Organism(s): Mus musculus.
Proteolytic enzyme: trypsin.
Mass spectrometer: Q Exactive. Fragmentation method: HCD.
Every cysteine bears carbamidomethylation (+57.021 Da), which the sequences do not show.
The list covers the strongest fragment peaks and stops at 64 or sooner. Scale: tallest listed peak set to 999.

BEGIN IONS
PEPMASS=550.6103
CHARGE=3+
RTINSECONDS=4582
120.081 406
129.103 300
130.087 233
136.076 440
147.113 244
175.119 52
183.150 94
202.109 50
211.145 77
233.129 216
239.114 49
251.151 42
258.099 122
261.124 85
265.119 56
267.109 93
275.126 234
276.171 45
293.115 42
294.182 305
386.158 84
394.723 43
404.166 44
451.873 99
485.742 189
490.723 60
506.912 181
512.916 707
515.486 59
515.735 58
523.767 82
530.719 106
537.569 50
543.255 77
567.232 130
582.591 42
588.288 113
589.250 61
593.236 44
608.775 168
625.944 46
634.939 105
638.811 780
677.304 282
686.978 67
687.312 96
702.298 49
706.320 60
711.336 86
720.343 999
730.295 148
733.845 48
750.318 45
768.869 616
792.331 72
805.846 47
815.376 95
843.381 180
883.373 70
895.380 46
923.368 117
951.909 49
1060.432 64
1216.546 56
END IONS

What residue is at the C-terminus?
It is arginine (R).

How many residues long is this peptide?
Its length is 13 residues.

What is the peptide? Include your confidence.
1. LPYTEEEEQLSRR [99%]

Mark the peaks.
immonium Y = 136.076, y1+ = 175.119, a2+ = 183.150, b2+ = 211.145, y6++ = 394.723, y12+++ = 512.916, y8++ = 523.767, y9++ = 588.288, y10++ = 638.811, y11-H2O++ = 711.336, y11++ = 720.343, y12++ = 768.869
Probable second peptide in the scan: HHEYYLHMDGRGNYEFK, 4+, precursor 549.75. Ions: y1+ = 147.113, b2+ = 275.126, y2+ = 294.182, b3+ = 404.166, b4+ = 567.232, b5+ = 730.295, b6+ = 843.381, y10+ = 1216.546